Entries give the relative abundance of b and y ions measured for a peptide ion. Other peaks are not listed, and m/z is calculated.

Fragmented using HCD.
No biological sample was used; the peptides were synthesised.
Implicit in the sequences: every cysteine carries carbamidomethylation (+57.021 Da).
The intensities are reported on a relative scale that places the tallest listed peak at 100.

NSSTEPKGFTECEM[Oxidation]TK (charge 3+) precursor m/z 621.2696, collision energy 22
202.08  35% b2; 289.11  1% b3; 342.64  2% y5++; 457.68  2% y7++; 519.20  3% b5
524.24  3% y4; 589.77  1% b11++; 616.26  12% b6; 672.30  31% y11++; 684.27  7% y5
736.82  12% y12++; 787.35  44% y13++; 801.37  9% b8; 813.31  5% y6; 830.86  100% y14++
874.38  15% y15++; 914.36  3% y7

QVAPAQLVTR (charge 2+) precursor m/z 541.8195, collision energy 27
175.12  5% y1; 228.13  26% b2; 276.17  7% y2; 299.17  18% b3; 375.24  9% y3
392.74  92% y7++; 428.26  25% y8++; 467.26  2% b5; 488.32  13% y4; 616.38  13% y5
687.41  12% y6; 784.47  100% y7; 855.50  82% y8; 954.57  4% y9

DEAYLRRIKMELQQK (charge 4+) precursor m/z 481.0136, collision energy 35
147.11  39% y1; 245.08  19% b2; 275.17  7% y2; 403.23  6% y3; 452.75  6% y7++
516.31  9% y4; 535.98  8% y12+++; 549.63  3% b13+++; 559.66  100% y13+++; 573.32  7% b9++
602.67  21% y14+++; 645.36  6% y5; 703.37  11% b11++; 759.91  6% b12++; 823.94  8% b13++

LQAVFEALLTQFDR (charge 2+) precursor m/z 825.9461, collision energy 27
175.12  6% y1; 242.15  62% b2; 290.15  4% y2; 313.19  70% b3; 412.26  21% b4
437.21  9% y3; 559.32  4% b5; 565.27  15% y4; 666.32  44% y5; 688.37  5% b6
759.40  7% b7; 769.40  2% y13++; 779.40  40% y6; 872.49  9% b8; 892.49  31% y7
963.53  37% y8; 985.57  4% b9; 1086.62  3% b10; 1092.57  42% y9; 1239.64  100% y10
1338.71  28% y11; 1361.75  1% b12; 1409.74  60% y12

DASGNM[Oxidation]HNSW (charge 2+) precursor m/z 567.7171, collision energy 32
187.07  100% b2; 205.10  59% y1; 274.10  17% b3; 292.13  28% y2; 465.67  11% b9++
474.69  13% y8++; 510.20  5% y9++; 543.23  29% y4; 690.27  14% y5; 804.31  16% y6
843.30  16% b8; 861.33  49% y7; 930.34  22% b9; 948.36  63% y8

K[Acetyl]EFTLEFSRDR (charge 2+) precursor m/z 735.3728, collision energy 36
175.12  100% y1; 290.15  12% y2; 300.16  96% b2; 340.68  13% y5++; 447.22  27% b3
461.74  14% y7++; 512.26  16% y8++; 548.27  14% b4; 585.80  71% y9++; 650.32  14% y10++
680.35  7% y5; 922.47  7% y7; 1023.52  5% y8; 1170.59  41% y9; 1180.60  7% b9
1295.63  51% b10